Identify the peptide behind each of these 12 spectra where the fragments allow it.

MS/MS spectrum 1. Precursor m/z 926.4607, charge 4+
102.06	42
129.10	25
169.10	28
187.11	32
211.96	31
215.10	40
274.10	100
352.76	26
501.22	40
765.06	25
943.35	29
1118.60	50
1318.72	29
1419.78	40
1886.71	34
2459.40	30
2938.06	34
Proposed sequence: VDEDFFEELEEVLISADVGFTTVMELIDELKK
Estimated probability: 60%
Neutral mass: 3701.814 Da
Fragment assignments: 102.06 imm(E), 129.10 y1-H2O, 187.11 a2, 215.10 b2, 274.10 int(SAD), 501.22 int(EELE), 1118.60 y9, 1318.72 y11, 1419.78 y12

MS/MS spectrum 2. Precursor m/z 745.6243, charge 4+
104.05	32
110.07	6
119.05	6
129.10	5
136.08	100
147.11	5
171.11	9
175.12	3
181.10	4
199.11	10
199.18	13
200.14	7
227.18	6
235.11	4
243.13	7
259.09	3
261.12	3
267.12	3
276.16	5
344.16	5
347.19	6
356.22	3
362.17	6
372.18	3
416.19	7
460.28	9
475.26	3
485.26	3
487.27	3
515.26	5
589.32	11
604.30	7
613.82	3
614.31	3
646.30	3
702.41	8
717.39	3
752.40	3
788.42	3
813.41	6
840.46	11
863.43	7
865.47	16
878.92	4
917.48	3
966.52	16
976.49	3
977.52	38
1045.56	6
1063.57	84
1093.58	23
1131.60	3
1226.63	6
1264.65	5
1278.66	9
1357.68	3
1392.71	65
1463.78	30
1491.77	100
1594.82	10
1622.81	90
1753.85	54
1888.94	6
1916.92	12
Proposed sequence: RQAEELIHPGFNVMMYPTYIELAEK
Estimated probability: 99%
Error: +0.4 ppm; Organism: Bacillus subtilis; Neutral mass: 2978.468 Da
Fragment assignments: 104.05 imm(M), 110.07 imm(H), 129.10 y1-H2O, 136.08 imm(Y), 147.11 y1, 171.11 int(PT-CO), 181.10 int(PT-H2O), 199.11 int(PT), 199.18 int(LI-CO), 227.18 int(LI), 243.13 int(EL), 259.09 int(EE), 261.12 int(YP), 276.16 y2, 344.16 int(YPT-H2O), 347.19 y3, 356.22 int(ELI), 362.17 int(YPT), 372.18 int(EEL), 416.19 int(PGFN), 460.28 y4, 475.26 int(PTYI), 515.26 int(PGFNV), 589.32 y5, 604.30 int(PTYIE), 613.82 y10++, 646.30 int(PGFNVM), 702.41 y6, 717.39 int(PTYIEL), 840.46 b7, 865.47 y7, 966.52 y8, 977.52 b8, 1045.56 y9-H2O, 1063.57 y9, 1131.60 b10, 1226.63 y10, 1278.66 b11, 1357.68 y11, 1392.71 b12, 1463.78 a13, 1491.77 b13, 1594.82 a14, 1622.81 b14, 1753.85 b15, 1916.92 b16

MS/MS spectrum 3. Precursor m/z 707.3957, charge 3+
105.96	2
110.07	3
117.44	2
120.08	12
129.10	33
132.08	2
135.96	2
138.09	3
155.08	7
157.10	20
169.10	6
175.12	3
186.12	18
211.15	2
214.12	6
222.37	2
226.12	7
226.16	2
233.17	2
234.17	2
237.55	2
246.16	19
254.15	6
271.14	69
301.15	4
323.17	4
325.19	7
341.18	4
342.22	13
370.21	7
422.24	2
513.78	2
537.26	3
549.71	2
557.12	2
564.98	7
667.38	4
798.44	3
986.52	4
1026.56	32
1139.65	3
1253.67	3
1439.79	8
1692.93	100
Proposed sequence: KKKAPSGESVLEVSSLSFAR
Estimated probability: 50%
Neutral mass: 2119.165 Da
Fragment assignments: 120.08 imm(F), 129.10 b2++, 175.12 y1, 246.16 y2

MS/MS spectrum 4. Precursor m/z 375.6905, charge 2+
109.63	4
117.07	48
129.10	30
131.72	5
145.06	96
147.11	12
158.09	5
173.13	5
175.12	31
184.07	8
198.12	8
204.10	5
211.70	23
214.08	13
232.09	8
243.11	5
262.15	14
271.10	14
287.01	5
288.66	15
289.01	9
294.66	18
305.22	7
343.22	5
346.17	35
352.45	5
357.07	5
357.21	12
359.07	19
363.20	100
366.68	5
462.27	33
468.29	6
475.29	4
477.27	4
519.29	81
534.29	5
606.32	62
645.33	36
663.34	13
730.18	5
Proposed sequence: SGSGVTSR
Estimated probability: 99%
Error: -0.4 ppm; Organism: Bacillus subtilis; Neutral mass: 749.366 Da
Fragment assignments: 117.07 a2, 145.06 b2, 158.09 y1-NH3, 175.12 y1, 204.10 a3, 214.08 b3-H2O, 232.09 b3, 262.15 y2, 271.10 b4-H2O, 294.66 y6-H2O++, 346.17 y3-NH3, 363.20 y3, 366.68 p-H2O++, 462.27 y4, 519.29 y5, 606.32 y6, 645.33 y7-H2O, 663.34 y7

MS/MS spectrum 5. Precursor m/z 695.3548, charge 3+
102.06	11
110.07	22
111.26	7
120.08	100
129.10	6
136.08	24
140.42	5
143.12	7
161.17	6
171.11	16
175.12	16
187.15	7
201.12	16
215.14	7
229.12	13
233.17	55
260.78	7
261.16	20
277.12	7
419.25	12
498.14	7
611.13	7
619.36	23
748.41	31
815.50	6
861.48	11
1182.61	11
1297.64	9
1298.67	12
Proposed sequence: FLFELHDGYTIETVLMR
Estimated probability: 99%
Error: -1.1 ppm; Organism: Bacillus subtilis; Neutral mass: 2083.043 Da
Fragment assignments: 102.06 imm(E), 110.07 imm(H), 120.08 imm(F), 136.08 imm(Y), 175.12 y1, 187.15 int(TI-CO), 201.12 int(TV), 215.14 int(TI), 233.17 a2, 261.16 b2, 277.12 int(FE), 419.25 y3, 619.36 y5, 748.41 y6, 861.48 y7, 1182.61 y10, 1297.64 y11

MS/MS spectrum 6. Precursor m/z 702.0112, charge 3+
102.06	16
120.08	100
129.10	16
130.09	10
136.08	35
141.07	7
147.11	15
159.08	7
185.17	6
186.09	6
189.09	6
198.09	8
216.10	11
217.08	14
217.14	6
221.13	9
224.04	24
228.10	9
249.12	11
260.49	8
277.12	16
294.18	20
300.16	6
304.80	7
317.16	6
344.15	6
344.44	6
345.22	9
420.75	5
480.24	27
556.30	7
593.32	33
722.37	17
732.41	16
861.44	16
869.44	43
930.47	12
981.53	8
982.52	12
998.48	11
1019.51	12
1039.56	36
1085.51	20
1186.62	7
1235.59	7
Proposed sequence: VIRDTFESASEFELGEFK
Estimated probability: 99%
Error: -2.0 ppm; Organism: Bacillus subtilis; Neutral mass: 2103.012 Da
Fragment assignments: 102.06 imm(E), 120.08 imm(F), 129.10 y1-H2O, 130.09 y1-NH3, 141.07 int(SA-H2O), 147.11 y1, 159.08 int(SA), 185.17 a2, 189.09 int(DT-CO), 217.08 int(DT), 221.13 int(TF-CO), 249.12 int(TF), 294.18 y2, 480.24 y4, 722.37 y6, 732.41 b6, 861.44 b7, 869.44 y7, 930.47 b8-H2O, 998.48 y8, 1019.51 b9, 1085.51 y9, 1235.59 b11

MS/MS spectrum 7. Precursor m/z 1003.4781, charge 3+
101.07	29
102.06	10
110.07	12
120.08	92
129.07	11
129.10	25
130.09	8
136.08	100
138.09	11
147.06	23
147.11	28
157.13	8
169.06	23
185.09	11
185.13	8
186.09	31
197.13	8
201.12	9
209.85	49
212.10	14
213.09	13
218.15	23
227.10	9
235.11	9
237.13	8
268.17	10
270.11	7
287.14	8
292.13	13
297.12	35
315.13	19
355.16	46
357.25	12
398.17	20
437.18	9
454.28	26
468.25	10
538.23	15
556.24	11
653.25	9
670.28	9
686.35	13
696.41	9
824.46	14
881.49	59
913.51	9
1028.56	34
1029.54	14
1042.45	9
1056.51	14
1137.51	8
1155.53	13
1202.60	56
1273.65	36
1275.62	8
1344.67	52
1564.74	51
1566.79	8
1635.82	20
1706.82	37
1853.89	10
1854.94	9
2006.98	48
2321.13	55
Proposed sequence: EGQTGTNPEQLFAAGYAAC[+71.0371]FGGALEHVAK
Estimated probability: 90%
Organism: Bacillus subtilis; Neutral mass: 3007.412 Da
Fragment assignments: 101.07 imm(Q), 102.06 a1, 110.07 imm(H), 120.08 imm(F), 129.07 int(AG), 129.10 y1-H2O, 130.09 y1-NH3, 136.08 imm(Y), 147.11 y1, 157.13 int(AL-CO), 169.06 b2-H2O, 185.13 int(AL), 186.09 int(GQ), 201.12 y2-NH3, 212.10 int(NP), 218.15 y2, 227.10 int(PE), 235.11 int(YA), 237.13 int(HV), 287.14 a3, 292.13 int(AGY), 297.12 b3-H2O, 315.13 b3, 355.16 int(PEQ), 398.17 b4-H2O, 454.28 y4, 468.25 int(PEQL), 556.24 b6-H2O, 670.28 b7-H2O, 686.35 int(PEQLFA), 696.41 y6, 824.46 y8, 881.49 y9, 1028.56 y10, 1042.45 b10, 1137.51 b11-H2O, 1155.53 b11, 1202.60 y11, 1273.65 y12, 1344.67 y13, 1564.74 y15, 1706.82 y17, 1853.89 y18, 2321.13 y22

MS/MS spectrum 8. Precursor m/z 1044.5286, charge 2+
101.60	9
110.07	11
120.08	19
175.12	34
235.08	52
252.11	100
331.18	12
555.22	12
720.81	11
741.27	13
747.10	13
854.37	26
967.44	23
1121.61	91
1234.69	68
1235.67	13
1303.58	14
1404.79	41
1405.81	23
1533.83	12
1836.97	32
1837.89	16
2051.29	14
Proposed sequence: NHSDTEGIIGMFVNTLAIR
Estimated probability: 90%
Error: -2.1 ppm; Organism: Bacillus subtilis; Neutral mass: 2087.043 Da
Fragment assignments: 110.07 imm(H), 120.08 imm(F), 175.12 y1, 235.08 b2-NH3, 252.11 b2, 555.22 b5, 741.27 b7, 854.37 b8, 967.44 b9, 1121.61 y10, 1234.69 y11, 1404.79 y13, 1533.83 y14, 1836.97 y17

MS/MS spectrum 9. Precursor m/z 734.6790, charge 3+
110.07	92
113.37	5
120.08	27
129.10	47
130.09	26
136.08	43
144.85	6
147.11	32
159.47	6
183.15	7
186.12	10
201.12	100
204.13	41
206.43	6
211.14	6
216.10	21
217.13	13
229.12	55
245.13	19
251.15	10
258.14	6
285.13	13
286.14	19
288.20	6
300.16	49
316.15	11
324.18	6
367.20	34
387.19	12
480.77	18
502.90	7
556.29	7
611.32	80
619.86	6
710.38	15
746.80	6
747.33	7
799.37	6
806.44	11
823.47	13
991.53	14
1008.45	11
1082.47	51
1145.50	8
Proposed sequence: DIAFHSMC[+71.0371]EHHLVPFYGK
Estimated probability: 90%
Organism: Bacillus subtilis; Neutral mass: 2201.015 Da
Fragment assignments: 110.07 imm(H), 120.08 imm(F), 129.10 y1-H2O, 130.09 y1-NH3, 136.08 imm(Y), 147.11 y1, 186.12 y2-H2O, 201.12 a2, 204.13 y2, 217.13 int(PF-CO), 229.12 b2, 245.13 int(PF), 251.15 int(HL), 285.13 int(FH), 300.16 b3, 367.20 y3, 480.77 y8++, 611.32 y5, 710.38 y6, 806.44 y7-NH3, 823.47 y7

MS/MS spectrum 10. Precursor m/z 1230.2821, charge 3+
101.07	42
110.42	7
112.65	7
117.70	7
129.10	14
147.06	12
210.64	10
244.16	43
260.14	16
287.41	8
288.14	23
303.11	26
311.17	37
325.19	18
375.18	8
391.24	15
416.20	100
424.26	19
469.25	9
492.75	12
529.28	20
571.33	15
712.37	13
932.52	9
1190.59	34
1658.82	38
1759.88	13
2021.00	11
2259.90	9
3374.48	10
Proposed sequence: IC[+71.0371]QLMTGQGGWPLNVFITPDQKPFYAGTYFPK
Estimated probability: 90%
Organism: Bacillus subtilis; Neutral mass: 3687.824 Da
Fragment assignments: 101.07 imm(Q), 129.10 y1-H2O, 244.16 y2, 260.14 a2, 288.14 b2, 303.11 int(C[+71.0371]Q), 325.19 int(PLN), 391.24 y3, 416.20 b3, 424.26 int(PLNV), 529.28 b4, 571.33 int(PLNVF), 712.37 y6, 1190.59 y10, 1658.82 y14, 1759.88 y15

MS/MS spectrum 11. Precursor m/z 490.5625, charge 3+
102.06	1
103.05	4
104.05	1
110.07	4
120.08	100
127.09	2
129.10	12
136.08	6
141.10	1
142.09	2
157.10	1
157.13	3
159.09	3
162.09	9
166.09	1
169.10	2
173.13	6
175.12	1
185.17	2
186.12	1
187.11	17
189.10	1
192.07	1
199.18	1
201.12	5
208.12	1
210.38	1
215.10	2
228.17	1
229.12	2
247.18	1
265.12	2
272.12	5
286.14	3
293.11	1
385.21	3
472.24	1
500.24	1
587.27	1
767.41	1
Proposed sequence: DVESLNM[+15.9949]YHAFK
Estimated probability: 60%
Neutral mass: 1468.666 Da
Fragment assignments: 102.06 imm(E), 104.05 imm(M), 110.07 imm(H), 120.08 imm(F), 129.10 y1-H2O, 136.08 imm(Y), 173.13 int(SL-CO), 187.11 a2, 201.12 int(SL), 215.10 b2, 229.12 int(VE)

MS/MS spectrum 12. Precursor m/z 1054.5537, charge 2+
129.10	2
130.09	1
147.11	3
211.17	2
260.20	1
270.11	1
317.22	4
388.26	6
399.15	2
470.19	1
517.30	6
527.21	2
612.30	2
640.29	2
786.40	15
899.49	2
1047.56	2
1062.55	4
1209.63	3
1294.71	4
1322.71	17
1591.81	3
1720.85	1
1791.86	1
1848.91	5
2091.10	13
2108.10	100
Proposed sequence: RGFKVETLDYLPGDEAGIK
Estimated probability: 90%
Error: -1.0 ppm; Organism: Bacillus subtilis; Neutral mass: 2107.093 Da
Fragment assignments: 129.10 y1-H2O, 130.09 y1-NH3, 147.11 y1, 260.20 y2, 270.11 int(PGD), 317.22 y3, 388.26 y4, 399.15 int(PGDE), 470.19 int(PGDEA), 517.30 y5, 527.21 int(PGDEAG), 786.40 y8, 899.49 y9, 1062.55 y10, 1209.63 b10, 1322.71 b11, 1591.81 b14, 1720.85 b15, 1848.91 b17, 2108.10 p

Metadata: Source species: Bacillus subtilis subsp. subtilis str. 168. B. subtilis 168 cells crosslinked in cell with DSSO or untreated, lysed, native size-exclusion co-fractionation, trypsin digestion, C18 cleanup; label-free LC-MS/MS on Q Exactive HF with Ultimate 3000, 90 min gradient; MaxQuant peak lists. The peptides come from proteins digested with trypsin.